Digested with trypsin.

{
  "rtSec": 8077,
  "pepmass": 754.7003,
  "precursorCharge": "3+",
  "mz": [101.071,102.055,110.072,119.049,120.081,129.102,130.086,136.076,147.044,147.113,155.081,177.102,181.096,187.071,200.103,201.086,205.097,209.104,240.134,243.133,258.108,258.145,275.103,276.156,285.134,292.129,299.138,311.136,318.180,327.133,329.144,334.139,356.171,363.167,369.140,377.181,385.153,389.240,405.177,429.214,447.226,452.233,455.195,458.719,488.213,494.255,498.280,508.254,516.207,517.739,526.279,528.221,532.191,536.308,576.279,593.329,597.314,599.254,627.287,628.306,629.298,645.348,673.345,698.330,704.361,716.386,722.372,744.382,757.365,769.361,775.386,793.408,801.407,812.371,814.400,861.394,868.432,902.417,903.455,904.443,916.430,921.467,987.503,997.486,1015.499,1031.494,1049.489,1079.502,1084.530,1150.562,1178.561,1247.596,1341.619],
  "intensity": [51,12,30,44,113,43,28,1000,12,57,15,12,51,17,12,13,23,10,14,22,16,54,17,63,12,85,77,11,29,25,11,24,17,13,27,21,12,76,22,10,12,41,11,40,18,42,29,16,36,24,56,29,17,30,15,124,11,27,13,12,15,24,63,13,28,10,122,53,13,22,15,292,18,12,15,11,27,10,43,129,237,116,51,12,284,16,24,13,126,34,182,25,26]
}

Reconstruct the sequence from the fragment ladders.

Precursor neutral mass is 2261.079 Da (m/z 754.7003, charge state 3+).

The y ladder begins at 19.018 (water plus a proton) and is read from the C-terminus:
y1 147.113: +128.095 = K
y2 276.156: +129.043 = E
y3 389.240: +113.084 = L/I
y4 536.308: +147.068 = F
y5 593.329: +57.021 = G
y6 722.372: +129.043 = E
y7 793.408: +71.036 = A
y8 921.467: +128.059 = Q
y9 1084.530: +163.063 = Y
y10 1247.596: +163.066 = Y
Difference between MH+ and the last y ion: 1014.49 = a stretch that the mass alone does not identify

We read the b series from the N-terminus, starting from a proton (1.007):
b2 205.097: +204.090 = a gap, perhaps F + G
b3 318.180: +113.083 = L/I
b5 526.279: +208.099 = a gap, perhaps A + H
b6 673.345: +147.066 = F
b7 744.382: +71.037 = A
b8 801.407: +57.025 = G
b9 916.430: +115.023 = D
b10 1015.499: +99.069 = V
b11 1178.561: +163.062 = Y
b12 1341.619: +163.058 = Y

Together the steps give <204.090>L<208.099>FAGDVYYQAEGFLEK, with each open stretch written as its mass. Any L could be I.

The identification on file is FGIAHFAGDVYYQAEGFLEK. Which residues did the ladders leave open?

FG accounts for the 204.090 gap (calc. 204.090).
AH accounts for the 208.099 gap (calc. 208.096).
The peptide's calculated mass is 2261.079 Da.

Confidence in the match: confident, 99%
Fragment annotation: y1 (147.113) | y2 (276.156) | y3 (389.240) | y4 (536.308) | y5 (593.329) | y6 (722.372) | y7 (793.408) | y8 (921.467) | y9 (1084.530) | y10 (1247.596) | b2 (205.097) | b3 (318.180) | b5 (526.279) | b6 (673.345) | b7 (744.382) | b8 (801.407) | b9 (916.430) | b9(2+) (458.719) | b10 (1015.499) | b10(2+) (508.254) | b11 (1178.561) | b12 (1341.619) | y1-H2O (129.102) | y1-NH3 (130.086) | y2-H2O (258.145) | y6-H2O (704.361) | y8-H2O (903.455) | y8-NH3 (904.443) | y8-H2O(2+) (452.233) | b10-H2O (997.486) | b19-H2O(2+) (1049.489) | a2 (177.102) | a5 (498.280) | a6 (645.348) | a7 (716.386) | a10 (987.503) | a11 (1150.562) | internal EG (187.071) | internal QA (200.103) | internal AE (201.086) | internal AH (209.104) | internal LE (243.133) | internal AEG (258.108) | internal HF (285.134) | internal YQ (292.129) | internal YY-CO (299.138) | internal QAE-H2O (311.136) | internal YY (327.133) | internal QAE (329.144) | internal EGF (334.139) | internal AHF (356.171) | internal YQA (363.167) | internal AEGF (405.177) | internal EGFL (447.226) | internal YYQ (455.195) | imm(Q) (101.071) | imm(E) (102.055) | imm(H) (110.072) | imm(F) (120.081) | imm(Y) (136.076)